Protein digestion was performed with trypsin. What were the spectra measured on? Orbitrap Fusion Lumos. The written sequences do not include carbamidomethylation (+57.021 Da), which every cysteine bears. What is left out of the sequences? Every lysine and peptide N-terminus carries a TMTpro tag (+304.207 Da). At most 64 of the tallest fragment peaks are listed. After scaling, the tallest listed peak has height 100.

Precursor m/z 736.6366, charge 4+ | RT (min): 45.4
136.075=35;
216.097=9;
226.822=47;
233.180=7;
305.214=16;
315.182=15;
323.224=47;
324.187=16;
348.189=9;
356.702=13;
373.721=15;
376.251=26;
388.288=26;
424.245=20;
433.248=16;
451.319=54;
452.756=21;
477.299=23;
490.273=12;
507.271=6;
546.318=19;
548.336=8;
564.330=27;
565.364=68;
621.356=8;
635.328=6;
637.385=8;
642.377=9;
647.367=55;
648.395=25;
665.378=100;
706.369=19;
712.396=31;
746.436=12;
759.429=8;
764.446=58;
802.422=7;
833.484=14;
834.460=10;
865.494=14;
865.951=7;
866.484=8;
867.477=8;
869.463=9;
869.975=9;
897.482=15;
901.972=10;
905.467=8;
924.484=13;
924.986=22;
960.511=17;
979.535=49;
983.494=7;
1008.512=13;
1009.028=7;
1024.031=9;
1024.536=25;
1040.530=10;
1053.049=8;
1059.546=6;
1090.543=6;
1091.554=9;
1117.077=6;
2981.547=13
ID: AEQLFDFSYRLECYTPAPK - 0.50 / something else - 0.50
Precursor neutral mass: 2942.517 Da
Labelled peaks: 451.319 [y1], 635.328 [y8^2], 376.251 [b1], 746.436 [b4], 1090.543 [y15-H2O^2], 477.299 [a2], 136.075 [immonium Y], 305.214 [whole tag]